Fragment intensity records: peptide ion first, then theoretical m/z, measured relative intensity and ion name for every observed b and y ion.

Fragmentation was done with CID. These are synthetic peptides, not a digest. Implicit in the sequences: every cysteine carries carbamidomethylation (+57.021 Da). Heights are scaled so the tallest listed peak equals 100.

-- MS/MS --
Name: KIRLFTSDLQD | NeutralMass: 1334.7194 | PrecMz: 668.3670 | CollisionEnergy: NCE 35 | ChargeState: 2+
idx  Mass  height (%)  label
1  242.19  8  b2
2  262.10  10  y2
3  375.19  12  y3
4  398.29  8  b3
5  481.28  22  b8 2+
6  490.21  1  y4
7  511.37  5  b4
8  537.82  28  b9 2+
9  577.25  4  y5
10  601.85  100  b10 2+
11  604.32  2  y10 2+
12  658.44  17  b5
13  678.29  2  y6
14  759.49  7  b6
15  825.36  3  y7
16  846.52  6  b7
17  938.45  4  y8
18  961.55  66  b8
19  1074.63  49  b9
20  1094.55  6  y9
21  1207.63  7  y10

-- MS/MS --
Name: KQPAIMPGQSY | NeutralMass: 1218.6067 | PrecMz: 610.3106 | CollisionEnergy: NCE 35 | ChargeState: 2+
idx  Mass  height (%)  label
1  257.16  4  b2
2  269.11  7  y2
3  425.25  3  b4
4  476.26  2  b9 2+
5  519.77  26  b10 2+
6  538.33  91  b5
7  551.25  76  y5
8  669.38  64  b6
9  682.29  100  y6
10  766.43  1  b7
11  795.37  3  y7
12  823.45  2  b8
13  951.51  17  b9
14  963.46  25  y9
15  1038.54  2  b10

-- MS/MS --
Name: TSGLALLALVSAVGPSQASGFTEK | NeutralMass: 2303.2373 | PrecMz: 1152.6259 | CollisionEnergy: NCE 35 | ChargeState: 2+
idx  Mass  height (%)  label
1  377.20  2  y3
2  581.29  2  y5
3  656.40  1  b7
4  668.33  3  y6
5  727.43  2  b8
6  739.36  4  y7
7  840.52  5  b9
8  867.42  6  y8
9  939.59  12  b10
10  1026.62  6  b11
11  1051.51  55  y10
12  1097.66  8  b12
13  1108.53  100  y11
14  1196.72  23  b13
15  1207.60  31  y12
16  1253.75  16  b14
17  1278.63  14  y13
18  1365.66  22  y14
19  1464.73  7  y15
20  1577.82  3  y16
21  1636.93  2  b18
22  1648.85  2  y17
23  1928.05  3  b21

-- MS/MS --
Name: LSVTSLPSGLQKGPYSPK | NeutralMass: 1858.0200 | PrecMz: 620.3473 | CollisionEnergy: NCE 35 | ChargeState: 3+
idx  Mass  height (%)  label
1  201.12  5  b2
2  300.19  2  b3
3  401.24  8  b4
4  452.75  6  y8 2+
5  488.27  2  b5
6  537.80  2  y10 2+
7  581.32  3  y11 2+
8  591.31  2  y5
9  601.36  9  b6
10  629.84  71  y12 2+
11  648.34  2  y6
12  686.39  38  y13 2+
13  729.90  77  y14 2+
14  780.43  72  y15 2+
15  829.96  100  y16 2+
16  873.48  31  y17 2+

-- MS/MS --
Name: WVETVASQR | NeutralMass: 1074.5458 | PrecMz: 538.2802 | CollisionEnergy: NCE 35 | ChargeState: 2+
idx  Mass  height (%)  label
1  175.12  1  y1
2  280.66  2  y5 2+
3  286.15  27  b2
4  303.18  4  y2
5  390.21  21  y3
6  395.71  1  y7 2+
7  415.20  11  b3
8  445.24  2  y8 2+
9  461.25  55  y4
10  516.25  13  b4
11  560.32  13  y5
12  615.31  18  b5
13  661.36  27  y6
14  686.35  6  b6
15  773.38  4  b7
16  790.41  100  y7
17  889.47  3  y8
18  901.44  1  b8